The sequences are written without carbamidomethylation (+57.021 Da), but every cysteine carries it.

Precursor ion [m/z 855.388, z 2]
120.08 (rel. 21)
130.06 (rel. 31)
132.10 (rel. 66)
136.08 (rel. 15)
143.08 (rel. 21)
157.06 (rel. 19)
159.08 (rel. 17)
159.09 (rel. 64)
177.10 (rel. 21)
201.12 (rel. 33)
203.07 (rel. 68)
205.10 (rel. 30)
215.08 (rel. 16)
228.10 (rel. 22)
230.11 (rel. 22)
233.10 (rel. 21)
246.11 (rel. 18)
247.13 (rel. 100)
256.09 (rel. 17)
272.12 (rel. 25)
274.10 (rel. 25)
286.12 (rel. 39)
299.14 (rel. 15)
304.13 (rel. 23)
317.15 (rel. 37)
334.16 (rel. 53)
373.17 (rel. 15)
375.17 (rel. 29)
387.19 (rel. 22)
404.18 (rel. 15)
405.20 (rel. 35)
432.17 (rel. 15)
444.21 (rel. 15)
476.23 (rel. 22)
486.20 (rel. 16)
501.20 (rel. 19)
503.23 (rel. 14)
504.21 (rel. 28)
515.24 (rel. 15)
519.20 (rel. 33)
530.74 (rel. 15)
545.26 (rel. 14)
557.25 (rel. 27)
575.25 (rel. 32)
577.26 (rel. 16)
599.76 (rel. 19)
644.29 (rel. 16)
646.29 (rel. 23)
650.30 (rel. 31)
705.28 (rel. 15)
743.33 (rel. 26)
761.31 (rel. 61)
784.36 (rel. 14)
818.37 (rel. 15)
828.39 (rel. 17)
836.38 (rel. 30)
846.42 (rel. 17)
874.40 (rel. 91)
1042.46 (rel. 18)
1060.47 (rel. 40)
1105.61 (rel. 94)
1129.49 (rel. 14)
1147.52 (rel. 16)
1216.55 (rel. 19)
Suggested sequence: MTAAEAADLWSSAASDI
Est. probability: 99%
Modifications: none; Molecular formula: C72H112N18O28S; Calculated mass: 1708.7614 Da; Matched intensity: 68%; Backbone bonds with an ion: 15 of 16; Order not fixed by the main ion series: M1-T2
What each peak is: [(132.10, "y(1)"), (143.08, "internal-AA"), (159.08, "internal-SA"), (159.09, "W immonium"), (203.07, "internal-SD"), (205.10, "a(2)"), (215.08, "b(2)-H2O"), (228.10, "internal-SSA-H2O"), (230.11, "internal-SAA"), (233.10, "b(2)"), (246.11, "internal-SSA"), (247.13, "y(2)"), (256.09, "internal-ASD-H2O"), (272.12, "internal-AAE"), (274.10, "internal-ASD"), (286.12, "b(3)-H2O"), (304.13, "b(3)"), (317.15, "internal-SSAA"), (334.16, "y(3)"), (373.17, "internal-TAAE"), (375.17, "b(4)"), (387.19, "y(4)-H2O"), (405.20, "y(4)"), (476.23, "y(5)"), (486.20, "b(5)-H2O"), (504.21, "b(5)"), (545.26, "y(6)-H2O"), (575.25, "b(6)"), (646.29, "b(7)"), (650.30, "y(7)"), (761.31, "b(8)"), (818.37, "y(8)-H2O"), (836.38, "y(8)"), (874.40, "b(9)"), (1042.46, "b(10)-H2O"), (1060.47, "b(10)"), (1129.49, "b(11)-H2O"), (1147.52, "b(11)")]

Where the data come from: Proteolysis was carried out with trypsin. Acquisition: HCD on Orbitrap Exploris 480.